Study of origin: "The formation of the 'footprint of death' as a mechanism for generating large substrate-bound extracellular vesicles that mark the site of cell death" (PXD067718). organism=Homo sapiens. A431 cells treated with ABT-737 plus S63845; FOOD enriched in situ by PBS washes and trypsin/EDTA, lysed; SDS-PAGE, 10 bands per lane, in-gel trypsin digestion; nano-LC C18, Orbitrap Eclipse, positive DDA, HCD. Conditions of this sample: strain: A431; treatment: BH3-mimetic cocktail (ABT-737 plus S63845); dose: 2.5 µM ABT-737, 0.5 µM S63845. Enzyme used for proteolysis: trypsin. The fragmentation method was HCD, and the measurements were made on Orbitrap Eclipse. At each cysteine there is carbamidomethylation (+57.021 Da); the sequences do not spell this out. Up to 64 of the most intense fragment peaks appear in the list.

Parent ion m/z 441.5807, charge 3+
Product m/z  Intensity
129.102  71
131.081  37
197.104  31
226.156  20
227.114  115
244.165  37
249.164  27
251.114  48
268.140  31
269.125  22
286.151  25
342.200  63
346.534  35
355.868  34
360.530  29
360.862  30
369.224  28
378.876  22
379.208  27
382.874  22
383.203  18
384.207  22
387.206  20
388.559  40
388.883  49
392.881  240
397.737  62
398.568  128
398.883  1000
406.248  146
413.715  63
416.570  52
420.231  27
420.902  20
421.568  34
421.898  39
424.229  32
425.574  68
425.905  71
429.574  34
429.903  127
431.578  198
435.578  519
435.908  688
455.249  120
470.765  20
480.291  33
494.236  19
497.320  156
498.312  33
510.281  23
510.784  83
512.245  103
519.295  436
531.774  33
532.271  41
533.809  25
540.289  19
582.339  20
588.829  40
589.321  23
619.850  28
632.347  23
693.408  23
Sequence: [+42.0106]-SRPETGRPRPK, fair, 80%
Neutral mass: 1321.720 Da
Peak annotations: 244.165 is y2 +PK | 497.320 is y4 +PR | 249.164 is y4^2 | 406.248 is y7^2 +TGR | 470.765 is y8^2 +E | 519.295 is y9^2 +P | 346.534 is y9^3 | 398.568 is y10^3 +R | 286.151 is b2 +[+42.0106]-SR | 383.203 is b3 +P | 512.245 is b4 +E | 413.715 is b7^2 +TGR | 540.289 is b9^2 +PR | 129.102 is y1-18 | 226.156 is y2-18 | 480.291 is y4-17 | 693.408 is y6-17 | 397.737 is y7-17^2 | 510.784 is y9-17^2 | 588.829 is y10-17^2 | 268.140 is b2-18 | 269.125 is b2-17 | 494.236 is b4-18 | 531.774 is b9-17^2 | 435.578 is p-18^3 | 435.908 is p-17^3 | 532.271 is b9-17^2 13C